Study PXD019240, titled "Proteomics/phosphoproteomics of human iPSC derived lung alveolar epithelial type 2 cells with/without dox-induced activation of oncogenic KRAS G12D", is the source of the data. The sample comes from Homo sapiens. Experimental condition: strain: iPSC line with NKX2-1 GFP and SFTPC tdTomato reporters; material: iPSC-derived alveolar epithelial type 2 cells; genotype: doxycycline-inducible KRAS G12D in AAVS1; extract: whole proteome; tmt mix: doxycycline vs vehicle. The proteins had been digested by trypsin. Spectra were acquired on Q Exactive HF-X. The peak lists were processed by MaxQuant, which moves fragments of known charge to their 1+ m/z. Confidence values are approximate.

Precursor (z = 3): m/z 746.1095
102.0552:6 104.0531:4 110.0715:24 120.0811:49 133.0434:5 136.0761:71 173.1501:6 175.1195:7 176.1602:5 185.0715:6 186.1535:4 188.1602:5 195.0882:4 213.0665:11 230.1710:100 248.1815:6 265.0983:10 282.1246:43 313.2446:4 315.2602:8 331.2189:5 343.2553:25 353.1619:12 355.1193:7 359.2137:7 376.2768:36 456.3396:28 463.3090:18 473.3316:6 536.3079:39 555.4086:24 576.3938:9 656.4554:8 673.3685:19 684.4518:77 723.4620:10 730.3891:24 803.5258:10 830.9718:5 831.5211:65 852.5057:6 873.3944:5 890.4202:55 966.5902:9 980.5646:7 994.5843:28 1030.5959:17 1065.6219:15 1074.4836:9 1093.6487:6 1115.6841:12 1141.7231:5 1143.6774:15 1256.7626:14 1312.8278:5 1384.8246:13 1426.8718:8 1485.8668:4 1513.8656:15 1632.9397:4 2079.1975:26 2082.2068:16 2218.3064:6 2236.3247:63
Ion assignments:
102.0552 → immonium E
120.0811 → immonium F
230.1710 → cleaved tag
331.2189 → a1
359.2137 → b1
376.2768 → y1
463.3090 → y2
576.3938 → y3
723.4620 → y4
830.9718 → b10++
852.5057 → y5
980.5646 → y6
1030.5959 → b5
1093.6487 → y7
1115.6841 → a6
1143.6774 → b6
1256.7626 → b7
1384.8246 → b8
1485.8668 → a9
1513.8656 → b9
2236.3247 → precursor
Sequence: (+229.16)-EQGEK(+229.16)IIQEFLSK(+229.16)
Confidence: almost certain
Formula: C93[13C]12H173N20[15N]3O29 | Monoisotopic mass: 2235.3083 Da | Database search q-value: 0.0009